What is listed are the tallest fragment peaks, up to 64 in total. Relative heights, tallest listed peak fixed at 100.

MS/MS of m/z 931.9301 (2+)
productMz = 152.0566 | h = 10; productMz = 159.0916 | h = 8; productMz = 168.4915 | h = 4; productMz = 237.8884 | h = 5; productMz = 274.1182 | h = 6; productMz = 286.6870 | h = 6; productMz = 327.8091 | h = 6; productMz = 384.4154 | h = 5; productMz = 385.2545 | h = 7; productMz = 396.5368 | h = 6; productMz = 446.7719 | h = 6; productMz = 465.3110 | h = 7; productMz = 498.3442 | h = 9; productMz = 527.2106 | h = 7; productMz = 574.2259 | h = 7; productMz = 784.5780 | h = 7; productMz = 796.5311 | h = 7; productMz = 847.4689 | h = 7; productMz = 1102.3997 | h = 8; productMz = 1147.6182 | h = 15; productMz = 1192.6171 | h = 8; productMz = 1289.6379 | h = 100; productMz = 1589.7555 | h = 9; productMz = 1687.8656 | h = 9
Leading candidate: WSGNEPTDEFSDLPLR
Certainty: 0.90
Molecular formula: C82H119N21O29
Calculated monoisotopic mass: 1861.8483 Da
Matched intensity: 57%
Ion assignments: immonium W = 159.0916 | b2 = 274.1182 | y3 = 385.2545 | y4 = 498.3442 | b5 = 574.2259 | y7 = 847.4689 | y11 = 1289.6379 | y14 = 1589.7555

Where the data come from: The sample comes from Mus musculus. Digested with trypsin. Instrument of acquisition: Q Exactive HF. Note that fragments of known charge are reported as if singly charged.